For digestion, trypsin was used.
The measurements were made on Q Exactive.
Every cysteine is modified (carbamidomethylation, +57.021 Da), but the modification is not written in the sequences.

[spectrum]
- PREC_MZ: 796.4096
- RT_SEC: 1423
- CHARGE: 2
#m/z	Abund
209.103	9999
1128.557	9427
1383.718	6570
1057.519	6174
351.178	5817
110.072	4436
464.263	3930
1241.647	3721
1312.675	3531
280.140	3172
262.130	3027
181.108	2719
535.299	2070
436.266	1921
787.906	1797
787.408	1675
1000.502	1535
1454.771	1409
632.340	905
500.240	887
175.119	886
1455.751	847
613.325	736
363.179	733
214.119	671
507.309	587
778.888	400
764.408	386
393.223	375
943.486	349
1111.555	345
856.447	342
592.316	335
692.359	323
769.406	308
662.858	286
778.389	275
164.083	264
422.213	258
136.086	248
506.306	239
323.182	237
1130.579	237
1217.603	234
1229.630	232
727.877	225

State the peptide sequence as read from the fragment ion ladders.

At charge 2+, a precursor m/z of 796.4096 gives a neutral mass of 1590.805 Da.

Reading the y ions from the C-terminus, with water plus a proton (19.018) as the start:
y1 175.119: +156.101 = R
y3 363.179: +188.060 = a gap, perhaps G + M, or S + T
y4 500.240: +137.061 = H
y5 613.325: +113.085 = L/I
y7 769.406: +156.081 = a gap, perhaps G + V
y8 856.447: +87.041 = S
y9 943.486: +87.039 = S
y10 1000.502: +57.016 = G
y11 1057.519: +57.017 = G
y12 1128.557: +71.038 = A
y13 1241.647: +113.090 = L/I
y14 1312.675: +71.028 = A
y15 1383.718: +71.043 = A
y16 1454.771: +71.053 = A
Delta (MH+ - last y): 137.04 = H

In the b series, reading runs from the N-terminus and begins at a proton (1.007):
b2 209.103: +208.096 = a gap, perhaps A + H
b3 280.140: +71.037 = A
b4 351.178: +71.038 = A
b5 464.263: +113.085 = L/I
b6 535.299: +71.036 = A
b7 592.316: +57.017 = G
b? 1229.630: +637.314 = a gap that this step does not resolve
The gap from the last b ion to the whole peptide (MH+, less water) is 344.17, which corresponds to a gap that this step does not resolve

Partial sequence: HAAALAGGSS<gap 156.081>LH<gap 188.060>R. L stands for leucine or isoleucine, which have the same mass.

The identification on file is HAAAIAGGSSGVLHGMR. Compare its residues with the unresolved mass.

- GV: calculated 156.090, observed 156.081
- GM: calculated 188.062, observed 188.060
The whole peptide comes to 1590.805 Da, against 1590.805 measured.

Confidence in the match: secure
Annotation: [(209.103, "b2"), (1128.557, "y12"), (1383.718, "y15"), (1057.519, "y11"), (351.178, "b4"), (110.072, "imm. H"), (464.263, "b5"), (1241.647, "y13"), (1312.675, "y14"), (280.140, "b3"), (262.130, "b3-H2O"), (181.108, "a2"), (535.299, "b6"), (436.266, "a5"), (787.906, "p-NH3++"), (787.408, "p-H2O++"), (1000.502, "y10"), (1454.771, "y16"), (500.240, "y4"), (175.119, "y1"), (613.325, "y5"), (363.179, "y3"), (214.119, "internal AAA"), (943.486, "y9"), (856.447, "y8"), (592.316, "b7"), (692.359, "y15++"), (769.406, "y7"), (323.182, "a4"), (1229.630, "b14"), (727.877, "y16++")]